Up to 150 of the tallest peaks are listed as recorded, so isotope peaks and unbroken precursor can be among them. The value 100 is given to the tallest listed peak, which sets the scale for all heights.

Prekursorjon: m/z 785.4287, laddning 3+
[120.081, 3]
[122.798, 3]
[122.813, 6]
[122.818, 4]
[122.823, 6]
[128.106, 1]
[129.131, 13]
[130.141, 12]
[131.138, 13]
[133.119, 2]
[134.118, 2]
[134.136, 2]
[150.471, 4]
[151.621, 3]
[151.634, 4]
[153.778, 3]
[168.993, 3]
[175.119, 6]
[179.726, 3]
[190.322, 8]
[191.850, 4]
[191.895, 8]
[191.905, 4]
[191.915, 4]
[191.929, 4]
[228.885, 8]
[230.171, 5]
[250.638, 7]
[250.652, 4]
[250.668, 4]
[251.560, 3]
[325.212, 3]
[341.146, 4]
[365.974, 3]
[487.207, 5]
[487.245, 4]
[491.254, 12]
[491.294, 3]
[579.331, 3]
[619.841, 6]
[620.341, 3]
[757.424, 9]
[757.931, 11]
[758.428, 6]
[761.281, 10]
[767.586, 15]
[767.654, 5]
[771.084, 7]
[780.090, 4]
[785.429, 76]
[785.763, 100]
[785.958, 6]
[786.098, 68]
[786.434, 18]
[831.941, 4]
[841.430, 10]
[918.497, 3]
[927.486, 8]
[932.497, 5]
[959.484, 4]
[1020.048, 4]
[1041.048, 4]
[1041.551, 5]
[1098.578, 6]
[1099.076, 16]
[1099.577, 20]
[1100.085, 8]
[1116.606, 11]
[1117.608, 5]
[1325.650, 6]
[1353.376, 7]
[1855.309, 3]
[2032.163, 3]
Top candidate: [TMT6plex]-SYVFDQLRPTPELSFAVR, 90%
Modified residues: a TMT 6/10/11-plex tag on the N-terminus
Formula: C106[13C]4H169N26[15N]O30
Explained intensity: 59%
Bonds covered: 7 of 17
Precursor neutral mass: 2353.264 Da
Marked peaks: 120.08: imm. F | 129.13: reporter ion | 130.14: reporter ion | 131.14: reporter ion | 175.12: y1 | 230.17: tag ion | 579.33: b3 | 619.84: b8^2+ | 620.34: b8^2+ M+1 | 757.42: y13^2+ | 757.93: y13^2+ M+1 | 758.43: y13^2+ M+2 | 785.43: precursor^3+ | 785.76: precursor^3+ M+1 | 786.10: precursor^3+ M+2 | 786.43: precursor^3+ M+3 | 831.94: b12^2+ | 841.43: b5 | 918.50: y8 | 1041.05: b16^2+ | 1041.55: b16^2+ M+1 | 1116.61: y10 | 1117.61: y10 M+1

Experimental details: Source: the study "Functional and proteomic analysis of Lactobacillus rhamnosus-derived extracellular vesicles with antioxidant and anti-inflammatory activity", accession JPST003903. The specimen is from Lacticaseibacillus rhamnosus. The sample: strain: BS-Pro-8 (KCTC 15876BP); material: bacterial vesicles (extracellular vesicles and cell-derived vesicles, pooled); method: TMT 6-plex, nano-LC C18, Orbitrap Exploris 480; tmt channels: extracellular vesicles and cell-derived vesicles. Protease for the digest: trypsin. Tandem mass spectra were obtained by HCD.